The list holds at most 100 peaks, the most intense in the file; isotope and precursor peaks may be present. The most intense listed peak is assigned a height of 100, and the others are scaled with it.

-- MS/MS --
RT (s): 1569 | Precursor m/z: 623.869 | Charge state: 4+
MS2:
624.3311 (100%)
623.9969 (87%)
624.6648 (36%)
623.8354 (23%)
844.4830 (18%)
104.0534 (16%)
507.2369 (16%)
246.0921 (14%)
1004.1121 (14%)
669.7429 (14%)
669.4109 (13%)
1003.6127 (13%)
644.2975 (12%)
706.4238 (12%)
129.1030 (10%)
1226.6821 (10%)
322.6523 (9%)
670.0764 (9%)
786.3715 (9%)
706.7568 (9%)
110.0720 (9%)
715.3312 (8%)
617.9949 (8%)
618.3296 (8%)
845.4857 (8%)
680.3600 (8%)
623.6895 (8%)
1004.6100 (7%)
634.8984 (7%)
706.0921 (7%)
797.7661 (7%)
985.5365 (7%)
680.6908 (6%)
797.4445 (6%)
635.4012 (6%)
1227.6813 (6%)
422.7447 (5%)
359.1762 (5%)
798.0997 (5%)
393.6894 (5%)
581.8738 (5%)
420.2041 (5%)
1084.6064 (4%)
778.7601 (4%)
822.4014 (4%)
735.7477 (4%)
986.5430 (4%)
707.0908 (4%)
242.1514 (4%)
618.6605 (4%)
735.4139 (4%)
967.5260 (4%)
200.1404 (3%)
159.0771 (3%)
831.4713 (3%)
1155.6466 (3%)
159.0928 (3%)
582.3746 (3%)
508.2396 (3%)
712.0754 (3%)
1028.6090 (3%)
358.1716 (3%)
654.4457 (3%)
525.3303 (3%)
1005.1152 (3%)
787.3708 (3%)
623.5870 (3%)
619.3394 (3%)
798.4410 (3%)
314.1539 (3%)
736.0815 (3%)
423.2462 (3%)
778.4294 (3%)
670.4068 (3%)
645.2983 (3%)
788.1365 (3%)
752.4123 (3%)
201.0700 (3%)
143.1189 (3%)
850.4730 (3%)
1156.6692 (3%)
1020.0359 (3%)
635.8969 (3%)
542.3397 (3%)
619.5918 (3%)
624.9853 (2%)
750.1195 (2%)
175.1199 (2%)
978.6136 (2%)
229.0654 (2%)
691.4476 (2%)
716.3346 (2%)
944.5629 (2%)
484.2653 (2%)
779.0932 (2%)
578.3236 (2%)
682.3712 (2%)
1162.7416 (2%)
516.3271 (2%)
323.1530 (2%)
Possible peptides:
1. MNIQPLGDRVVIKALPLEEKTK (prob. 90%)
Mods: none; Theoretical neutral mass: 2491.4196 Da; Cleavages seen: 5 of 21; Protein match: Co-chaperonin GroES (groES, A0A8S0XB40); Residues: 1-22; Neutral mass: 2491.447 Da
Peak assignments: y7 at 844.4830; M immonium at 104.0534; b2 at 246.0921; y18++ isotope at 1004.1121; y18+++ isotope at 669.7429; y18+++ at 669.4109; y18++ at 1003.6127; y1-H2O at 129.1030; y18+++ 2nd isotope at 670.0764; y7 isotope at 845.4857; y18++ 2nd isotope at 1004.6100; y7++ at 422.7447; b3 at 359.1762; y9 at 1028.6090; y18++ 3rd isotope at 1005.1152; y7++ isotope at 423.2462; y18+++ 3rd isotope at 670.4068; b2-NH3 at 229.0654
Apparently also in the isolation window: GLLERIDTSVAAHSGMGR (3+), giving y1 at 175.1199; y4 at 420.2041; y5 at 507.2369; y6 at 644.2975; y7 at 715.3312; y8 at 786.3715; b9 at 985.5365; b10 at 1084.6064; b11 at 1155.6466; b12 at 1226.6821

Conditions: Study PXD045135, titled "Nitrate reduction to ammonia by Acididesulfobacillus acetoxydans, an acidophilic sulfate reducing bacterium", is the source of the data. The sample comes from Acididesulfobacillus acetoxydans. Experimental condition: strain: DSM 29876; material: cells; medium: anoxic basal medium with glycerol and yeast extract; time: mid-exponential phase; treatment: sulfate as electron acceptor (20 mM sulfate). Digestion was done with trypsin. The instrument in this experiment was Orbitrap Exploris 480; ions were fragmented by HCD.